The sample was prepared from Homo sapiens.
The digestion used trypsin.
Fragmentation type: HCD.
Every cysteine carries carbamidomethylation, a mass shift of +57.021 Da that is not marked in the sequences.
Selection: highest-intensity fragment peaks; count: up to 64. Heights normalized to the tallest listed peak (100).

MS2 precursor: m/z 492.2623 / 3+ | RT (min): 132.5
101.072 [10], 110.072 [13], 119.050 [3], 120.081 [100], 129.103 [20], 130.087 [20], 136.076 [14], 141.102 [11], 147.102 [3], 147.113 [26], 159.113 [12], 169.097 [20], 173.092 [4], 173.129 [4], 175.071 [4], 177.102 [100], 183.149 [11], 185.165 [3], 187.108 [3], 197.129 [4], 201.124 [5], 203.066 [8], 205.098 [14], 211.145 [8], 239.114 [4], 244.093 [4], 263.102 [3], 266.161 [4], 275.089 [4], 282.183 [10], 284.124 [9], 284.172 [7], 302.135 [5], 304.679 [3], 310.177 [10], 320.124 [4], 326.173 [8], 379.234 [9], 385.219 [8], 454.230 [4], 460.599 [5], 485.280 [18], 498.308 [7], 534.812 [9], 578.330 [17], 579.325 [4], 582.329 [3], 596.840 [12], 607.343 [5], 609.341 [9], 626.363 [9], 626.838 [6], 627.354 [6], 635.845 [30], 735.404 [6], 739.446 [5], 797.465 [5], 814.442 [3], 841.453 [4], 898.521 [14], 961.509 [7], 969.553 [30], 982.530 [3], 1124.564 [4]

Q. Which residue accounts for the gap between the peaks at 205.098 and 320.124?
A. The observed gap, 115.026, agrees with the residue mass of asparagine (N) with deamidation, 115.027.

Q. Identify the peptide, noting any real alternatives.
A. GFN[+0.9840]SVATARIFYK (99%)

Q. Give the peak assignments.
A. 177.102 a2, 120.081 imm(F), 635.845 y11(2+), 969.553 y8, 147.113 y1, 129.103 y1-H2O, 130.087 y1-NH3, 169.097 internal-SV-H2O, 485.280 y8(2+), 578.330 y10(2+), 205.098 b2, 136.076 imm(Y), 898.521 y7, 159.113 internal-SV-CO, 310.177 y2, 284.124 internal-N[+0.9840]SV-H2O, 534.812 y9(2+), 203.066 internal-N[+0.9840]S, 626.838 y11-H2O(2+), 797.465 y6, 302.135 internal-N[+0.9840]SV, 175.071 internal-N[+0.9840]S-CO, 173.092 internal-AT, 320.124 b3, 187.108 internal-SV, 263.102 internal-FN[+0.9840]

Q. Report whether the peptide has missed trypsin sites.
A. 1 (after R9).